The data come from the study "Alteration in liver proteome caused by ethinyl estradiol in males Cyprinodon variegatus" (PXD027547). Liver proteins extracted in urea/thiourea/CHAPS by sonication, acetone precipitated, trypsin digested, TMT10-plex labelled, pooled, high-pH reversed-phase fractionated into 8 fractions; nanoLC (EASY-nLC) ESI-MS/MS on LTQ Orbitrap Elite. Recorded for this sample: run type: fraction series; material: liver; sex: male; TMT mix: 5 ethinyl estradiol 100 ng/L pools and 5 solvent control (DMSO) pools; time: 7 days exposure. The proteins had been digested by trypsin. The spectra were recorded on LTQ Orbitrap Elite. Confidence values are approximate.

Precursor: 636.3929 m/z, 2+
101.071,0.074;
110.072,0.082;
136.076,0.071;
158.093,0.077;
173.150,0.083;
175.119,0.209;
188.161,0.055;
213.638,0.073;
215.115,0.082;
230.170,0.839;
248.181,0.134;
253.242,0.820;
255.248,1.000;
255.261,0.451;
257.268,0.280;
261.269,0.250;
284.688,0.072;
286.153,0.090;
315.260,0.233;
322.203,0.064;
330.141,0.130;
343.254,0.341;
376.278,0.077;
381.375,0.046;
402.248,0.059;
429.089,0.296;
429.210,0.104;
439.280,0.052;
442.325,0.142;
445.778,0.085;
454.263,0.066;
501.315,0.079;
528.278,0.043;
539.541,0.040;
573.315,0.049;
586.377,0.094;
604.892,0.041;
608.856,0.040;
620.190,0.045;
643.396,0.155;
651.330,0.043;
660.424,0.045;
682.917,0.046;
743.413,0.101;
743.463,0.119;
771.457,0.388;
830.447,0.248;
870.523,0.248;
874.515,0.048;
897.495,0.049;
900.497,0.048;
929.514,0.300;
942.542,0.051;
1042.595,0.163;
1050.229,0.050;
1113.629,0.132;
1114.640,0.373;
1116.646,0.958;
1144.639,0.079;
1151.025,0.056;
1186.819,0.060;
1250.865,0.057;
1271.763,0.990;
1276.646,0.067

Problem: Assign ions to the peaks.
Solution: precursor+ at 1271.763 | cleaved tag at 230.170 | b6+ at 771.457 | b1+ at 343.254 | y10+ at 929.514 | y9+ at 830.447 | b7+ at 870.523 | a1+ at 315.260 | y1+ at 175.119 | b5+ at 643.396 | b2+ at 442.325 | int. SGGQ at 330.141 | a6+ at 743.463 | y8+ at 743.413 | b4+ at 586.377 | y3-NH3+ at 286.153 | y2-NH3+ at 215.115 | y5+ at 501.315 | y1-NH3+ at 158.093 | imm. Q at 101.071 | y4+ at 402.248

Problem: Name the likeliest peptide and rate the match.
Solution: (tmt)-LVSGGQVVAGR
Confidence: 0.90
Next best: -

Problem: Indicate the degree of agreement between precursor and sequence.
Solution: The m/z calculates to 636.3853, so the error is +12.0 ppm.

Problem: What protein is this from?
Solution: Adipocyte plasma membrane-associated protein (A0A3Q2DY95), residues 171 to 181.

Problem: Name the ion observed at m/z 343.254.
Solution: The signal at m/z 343.254 corresponds to b1+, namely the first residue (L), charge 1+.